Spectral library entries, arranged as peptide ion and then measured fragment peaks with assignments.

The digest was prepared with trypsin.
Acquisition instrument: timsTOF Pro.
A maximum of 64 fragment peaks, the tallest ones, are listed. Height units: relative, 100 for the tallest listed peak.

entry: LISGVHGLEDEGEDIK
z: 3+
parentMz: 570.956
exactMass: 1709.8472
mzs: [253.150,283.139,318.151,323.900,394.912,410.220,420.185,434.713,438.208,445.639,459.403,490.073,494.276,502.260,519.200,523.293,527.210,540.098,551.293,561.292,579.360,607.354,612.279,613.741,655.333,665.377,670.288,670.815,681.333,692.330,700.832,733.834,734.341,739.338,742.365,747.238,750.468,778.405,782.359,790.378,795.365,798.737,800.386,805.357,815.466,863.309,890.411,916.385,926.407,934.395,982.385,1048.374,1104.497,1110.473,1225.484,1241.545,1310.581,1379.649,1397.634,1484.674,1580.754,1597.758,2226.140,2410.091]
intensities: [3,2,2,1,2,4,5,2,3,2,2,2,1,2,1,1,2,3,4,2,2,1,2,2,1,2,2,3,4,2,1,2,3,2,2,2,2,2,1,3,3,2,3,7,2,2,2,2,2,7,3,2,8,2,16,38,4,5,8,100,4,27,3,4]
annotation: [null,null,null,null,null,null,null,null,null,null,null,null,null,"b10-18(2+)",null,null,null,null,null,"y5","a6","b6","y11-18(2+)",null,null,null,null,"y12(2+)",null,null,null,"y14-18(2+)","y14-17(2+)",null,null,null,null,null,null,"y15-18(2+)",null,null,null,"y7",null,null,null,"y8-18",null,"y8",null,null,"y10",null,null,"y11",null,"y13-18","y13","y14","y15-17","y15",null,null]
Estimated confidence: 99%